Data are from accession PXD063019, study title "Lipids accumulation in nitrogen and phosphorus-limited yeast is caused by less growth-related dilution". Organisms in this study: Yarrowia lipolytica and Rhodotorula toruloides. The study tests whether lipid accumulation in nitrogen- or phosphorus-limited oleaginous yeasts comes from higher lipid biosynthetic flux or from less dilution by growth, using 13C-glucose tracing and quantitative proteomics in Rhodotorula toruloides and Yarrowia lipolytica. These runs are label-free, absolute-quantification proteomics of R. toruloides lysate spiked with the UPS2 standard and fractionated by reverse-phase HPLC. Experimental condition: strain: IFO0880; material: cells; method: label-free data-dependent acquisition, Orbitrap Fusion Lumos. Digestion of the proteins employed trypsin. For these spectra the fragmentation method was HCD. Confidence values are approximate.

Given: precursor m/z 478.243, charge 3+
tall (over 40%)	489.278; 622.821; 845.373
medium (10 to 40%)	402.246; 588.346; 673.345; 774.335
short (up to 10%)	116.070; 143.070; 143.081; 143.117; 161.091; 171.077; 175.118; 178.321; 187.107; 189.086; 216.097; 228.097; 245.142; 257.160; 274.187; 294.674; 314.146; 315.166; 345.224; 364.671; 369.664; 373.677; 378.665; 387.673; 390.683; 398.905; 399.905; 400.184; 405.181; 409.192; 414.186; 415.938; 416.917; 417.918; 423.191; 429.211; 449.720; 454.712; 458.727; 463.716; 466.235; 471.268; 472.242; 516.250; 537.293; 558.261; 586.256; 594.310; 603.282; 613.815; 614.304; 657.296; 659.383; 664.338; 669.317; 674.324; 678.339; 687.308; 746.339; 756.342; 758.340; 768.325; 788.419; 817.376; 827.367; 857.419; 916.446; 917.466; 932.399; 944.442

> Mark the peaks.
y1	175.118
y2	274.187
y3	345.224
y4	402.246
y5	489.278
y5^2	245.142
y6	588.346
y6^2	294.674
y7	659.383
y8	788.419
y9	917.466
y10^2	537.293
y11^2	594.310
y12^2	622.821
y13^2	673.345
b2	189.086
b5	516.250
b7	774.335
b7^2	387.673
b8	845.373
b8^2	423.191
b9	944.442
y2-NH3	257.160
y5-H2O	471.268
y12-H2O^2	613.815
y12-NH3^2	614.304
y13-H2O^2	664.338
b2-H2O	171.077
b3-H2O	228.097
b6-H2O^2	314.146
b7-H2O^2	378.665
b8-H2O	827.367
b8-H2O^2	414.186
b9-H2O^2	463.716
a2	161.091
a7	746.339
a8	817.376
a9	916.446
prec-H2O^3	472.242
int. VS	187.107
int. SGA	216.097
int. AVSG	315.166

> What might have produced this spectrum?
* STGNREEAVSGAVR	0.99

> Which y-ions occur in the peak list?
y1, y2, y3, y4, y5, y6, y7, y8, y9, y10, y11, y12 and y13.